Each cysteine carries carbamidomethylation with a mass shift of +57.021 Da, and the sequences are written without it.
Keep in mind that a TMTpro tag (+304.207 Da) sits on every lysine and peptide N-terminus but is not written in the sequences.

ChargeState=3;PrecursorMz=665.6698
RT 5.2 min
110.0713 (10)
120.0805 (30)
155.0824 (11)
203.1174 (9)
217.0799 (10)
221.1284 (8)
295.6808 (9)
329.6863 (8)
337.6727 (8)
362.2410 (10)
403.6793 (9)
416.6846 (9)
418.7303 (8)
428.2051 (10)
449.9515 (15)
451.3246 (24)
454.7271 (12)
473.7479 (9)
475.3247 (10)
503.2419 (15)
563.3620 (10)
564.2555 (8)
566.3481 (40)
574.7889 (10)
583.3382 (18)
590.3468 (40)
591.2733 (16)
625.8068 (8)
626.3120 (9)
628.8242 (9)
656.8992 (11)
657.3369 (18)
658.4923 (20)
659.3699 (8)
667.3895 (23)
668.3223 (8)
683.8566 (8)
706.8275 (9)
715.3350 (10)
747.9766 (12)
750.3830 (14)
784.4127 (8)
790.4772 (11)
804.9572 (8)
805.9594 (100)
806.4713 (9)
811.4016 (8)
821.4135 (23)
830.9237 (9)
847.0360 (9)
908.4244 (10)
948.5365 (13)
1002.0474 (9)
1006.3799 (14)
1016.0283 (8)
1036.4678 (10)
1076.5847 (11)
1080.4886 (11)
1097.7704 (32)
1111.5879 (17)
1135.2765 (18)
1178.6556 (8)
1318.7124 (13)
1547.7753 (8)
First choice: GIDCASGDTFTDK (0.99)
Formula: C72[13C]14H137N17[15N]4O30S; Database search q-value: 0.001; Protein match: Elongation factor G, mitochondrial (GFM1, Q96RP9); Residues: 422-434; Specificity: one end was not made by the enzyme; Residues whose order the peaks leave open: S6-D8, T9-F10
Peak labels:
120.0805,F immonium
362.2410,b1
451.3246,y1
475.3247,b2
566.3481,y2
590.3468,b3
667.3895,y3
750.3830,b4
821.4135,b5
1080.4886,b8

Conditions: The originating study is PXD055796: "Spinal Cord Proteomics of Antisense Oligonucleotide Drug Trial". Sample organism: Homo sapiens. Sample details: run type: fraction series; material: spinal cord tissue; extract: high-pH reversed-phase peptide fraction; fraction: 58. Peptides were produced with trypsin as the protease. Setup: Orbitrap Astral, HCD.